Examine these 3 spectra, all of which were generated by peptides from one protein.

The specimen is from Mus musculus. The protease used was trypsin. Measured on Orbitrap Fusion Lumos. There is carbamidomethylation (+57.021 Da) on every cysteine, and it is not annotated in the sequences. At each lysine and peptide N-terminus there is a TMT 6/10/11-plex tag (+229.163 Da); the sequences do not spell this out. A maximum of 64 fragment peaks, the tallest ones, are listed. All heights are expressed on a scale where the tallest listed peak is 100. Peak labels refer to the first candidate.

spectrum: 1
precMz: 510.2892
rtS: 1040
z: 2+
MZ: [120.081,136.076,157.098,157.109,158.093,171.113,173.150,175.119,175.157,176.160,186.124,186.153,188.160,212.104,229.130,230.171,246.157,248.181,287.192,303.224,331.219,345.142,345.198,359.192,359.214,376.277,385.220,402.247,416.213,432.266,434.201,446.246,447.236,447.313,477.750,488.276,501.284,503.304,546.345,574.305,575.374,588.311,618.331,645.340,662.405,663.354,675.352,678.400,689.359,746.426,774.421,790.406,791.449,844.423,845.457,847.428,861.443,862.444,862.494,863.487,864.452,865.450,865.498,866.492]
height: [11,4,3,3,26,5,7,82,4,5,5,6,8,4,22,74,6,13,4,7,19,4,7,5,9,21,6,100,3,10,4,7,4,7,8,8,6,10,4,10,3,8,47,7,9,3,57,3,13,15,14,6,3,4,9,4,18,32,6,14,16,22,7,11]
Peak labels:
* 175.119 = y1
* 246.157 = y2
* 402.247 = y4
* 588.311 = y6
* 689.359 = y7
* 331.219 = b1
* 432.266 = b2
* 503.304 = b3
* 618.331 = b4
* 675.352 = b5
* 774.421 = b6
* 845.457 = b7
* 157.109 = y1-H2O
* 158.093 = y1-NH3
* 229.130 = y2-NH3
* 385.220 = y4-NH3
* 303.224 = a1
* 746.426 = a6
* 501.284 = precursor-H2O++
* 157.098 = int(GV)
* 171.113 = int(VA)
* 345.142 = int(TADG)
* 230.171 = cleaved tag
Candidate peptides:
- TTADGVAR (firm, 99%)

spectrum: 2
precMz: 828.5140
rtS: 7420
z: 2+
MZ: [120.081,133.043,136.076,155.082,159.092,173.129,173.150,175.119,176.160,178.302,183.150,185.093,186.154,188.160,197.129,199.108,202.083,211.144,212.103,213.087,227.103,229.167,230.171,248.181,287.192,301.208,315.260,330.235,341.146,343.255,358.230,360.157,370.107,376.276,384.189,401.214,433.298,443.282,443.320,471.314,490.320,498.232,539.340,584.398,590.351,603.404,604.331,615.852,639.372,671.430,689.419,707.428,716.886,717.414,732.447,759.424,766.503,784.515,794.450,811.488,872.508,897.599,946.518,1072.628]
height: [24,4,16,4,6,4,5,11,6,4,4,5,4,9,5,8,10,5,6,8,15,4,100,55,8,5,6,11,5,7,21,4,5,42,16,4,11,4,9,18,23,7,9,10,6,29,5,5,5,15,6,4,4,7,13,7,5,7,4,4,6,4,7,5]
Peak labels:
* 376.276 = y1
* 539.340 = y2
* 759.424 = y4
* 872.508 = y5
* 1072.628 = y7
* 287.192 = b1
* 358.230 = b2
* 471.314 = b3
* 584.398 = b4
* 671.430 = b5
* 784.515 = b6
* 897.599 = b7
* 766.503 = b6-H2O
* 330.235 = a2
* 443.320 = a3
* 136.076 = Y immonium
* 230.171 = cleaved tag
Candidate peptides:
- GAILSLLGYYK (firm, 99%)

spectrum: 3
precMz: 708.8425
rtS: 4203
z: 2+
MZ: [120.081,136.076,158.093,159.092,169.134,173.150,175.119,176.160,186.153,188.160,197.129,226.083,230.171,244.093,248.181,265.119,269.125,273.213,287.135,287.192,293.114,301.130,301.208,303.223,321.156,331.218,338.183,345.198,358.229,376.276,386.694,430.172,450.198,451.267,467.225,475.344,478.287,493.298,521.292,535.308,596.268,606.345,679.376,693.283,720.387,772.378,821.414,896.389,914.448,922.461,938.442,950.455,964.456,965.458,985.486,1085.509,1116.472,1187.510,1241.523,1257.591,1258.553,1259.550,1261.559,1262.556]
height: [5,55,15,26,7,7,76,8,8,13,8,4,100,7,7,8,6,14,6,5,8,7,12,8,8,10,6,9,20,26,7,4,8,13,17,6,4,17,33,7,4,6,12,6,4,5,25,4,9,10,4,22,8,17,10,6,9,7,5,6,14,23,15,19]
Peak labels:
* 175.119 = y1
* 467.225 = y3
* 596.268 = y4
* 896.389 = y6
* 1116.472 = y8
* 301.208 = b1
* 358.229 = b2
* 521.292 = b3
* 821.414 = b5
* 950.455 = b6
* 158.093 = y1-NH3
* 287.135 = y2-NH3
* 450.198 = y3-NH3
* 693.283 = y5-NH3
* 273.213 = a1
* 493.298 = a3
* 922.461 = a6
* 226.083 = int(NE-H2O)
* 244.093 = int(NE)
* 265.119 = int(EY-CO)
* 293.114 = int(EY)
* 301.130 = int(WN)
* 430.172 = int(WNE)
* 136.076 = Y immonium
* 159.092 = W immonium
* 230.171 = cleaved tag
Candidate peptides:
- AGYWNEYER (firm, 99%)
Apparently also in the isolation window: TFGANEDIYR [z=2] - y2 338.183, y3 451.267, b2 478.287, b3 535.308, b4 606.345, b5 720.387, b7 964.456

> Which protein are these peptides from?
Glutamate receptor 3 (Gria3, Q9Z2W9).

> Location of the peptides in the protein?
GAILSLLGYYK (141-151), AGYWNEYER (390-398), TTADGVAR (711-718).

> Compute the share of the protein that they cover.
The sequence coverage is 28 of 888 residues, equal to 3%.